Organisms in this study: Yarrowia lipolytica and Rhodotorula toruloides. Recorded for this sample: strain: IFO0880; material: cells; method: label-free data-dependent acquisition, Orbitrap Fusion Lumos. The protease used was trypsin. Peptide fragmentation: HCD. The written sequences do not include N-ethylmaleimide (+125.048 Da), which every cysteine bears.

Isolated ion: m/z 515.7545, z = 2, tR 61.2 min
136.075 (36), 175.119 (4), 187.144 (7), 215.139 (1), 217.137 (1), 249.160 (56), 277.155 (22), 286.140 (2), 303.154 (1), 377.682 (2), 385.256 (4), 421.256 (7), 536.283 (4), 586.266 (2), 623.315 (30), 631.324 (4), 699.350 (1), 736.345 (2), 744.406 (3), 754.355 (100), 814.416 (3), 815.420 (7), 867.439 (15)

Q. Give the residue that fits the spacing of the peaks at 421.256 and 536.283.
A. A residue mass of 115.027, that of aspartate (D), matches the observed gap of 115.027.

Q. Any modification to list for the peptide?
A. No, none.

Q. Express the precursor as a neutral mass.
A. Result 1029.494 Da; calc: (m/z − 1.00728) × 2.

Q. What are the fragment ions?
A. immonium Y 136.075, y1 175.119, a2 249.160, b2 277.155, y5-H2O 2+ 303.154, y6 2+ 377.682, y3 421.256, y4 536.283, y5 623.315, y6-H2O 736.345, y6 754.355, y7 867.439

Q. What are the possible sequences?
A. YLMSDFVR (99%)

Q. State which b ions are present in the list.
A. b2.

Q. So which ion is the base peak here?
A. You are looking at y6 at m/z 754.355, which corresponds to the last 6 residues (MSDFVR), charge 1+.

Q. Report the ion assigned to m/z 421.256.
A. At m/z 421.256: y3, corresponding to the last 3 residues (FVR), charge 1+.